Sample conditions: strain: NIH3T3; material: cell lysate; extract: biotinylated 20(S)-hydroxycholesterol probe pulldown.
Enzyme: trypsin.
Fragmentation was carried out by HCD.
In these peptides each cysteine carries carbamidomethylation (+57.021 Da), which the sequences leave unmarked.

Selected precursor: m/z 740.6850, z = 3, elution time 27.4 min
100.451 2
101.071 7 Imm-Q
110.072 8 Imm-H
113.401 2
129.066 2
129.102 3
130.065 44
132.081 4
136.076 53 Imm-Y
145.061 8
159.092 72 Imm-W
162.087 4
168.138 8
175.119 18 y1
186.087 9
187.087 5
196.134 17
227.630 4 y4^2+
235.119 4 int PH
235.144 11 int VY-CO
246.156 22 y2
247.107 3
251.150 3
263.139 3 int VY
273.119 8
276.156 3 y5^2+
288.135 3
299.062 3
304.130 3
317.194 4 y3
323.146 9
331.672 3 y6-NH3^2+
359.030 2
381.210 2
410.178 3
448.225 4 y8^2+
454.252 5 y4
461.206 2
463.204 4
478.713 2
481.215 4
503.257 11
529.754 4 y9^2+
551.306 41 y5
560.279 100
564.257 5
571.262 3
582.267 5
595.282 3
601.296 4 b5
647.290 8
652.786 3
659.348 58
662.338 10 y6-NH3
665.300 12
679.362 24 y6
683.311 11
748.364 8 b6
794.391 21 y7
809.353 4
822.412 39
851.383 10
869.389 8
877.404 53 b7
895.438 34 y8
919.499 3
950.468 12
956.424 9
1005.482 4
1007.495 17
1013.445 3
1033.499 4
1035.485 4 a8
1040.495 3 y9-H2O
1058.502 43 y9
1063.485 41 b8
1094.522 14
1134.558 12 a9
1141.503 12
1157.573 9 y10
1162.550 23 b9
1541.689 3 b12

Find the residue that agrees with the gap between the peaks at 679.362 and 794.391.
The gap comes to 115.029. The residue that fits is aspartate (D), residue mass 115.027.

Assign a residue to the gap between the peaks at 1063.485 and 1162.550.
Between the peaks lies a gap of 99.065, matching valine (V), for which the residue mass is 99.068.

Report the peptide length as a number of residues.
18 amino acid residues.

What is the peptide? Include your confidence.
1. VSREEFEWVYTDQPHAAR (0.99)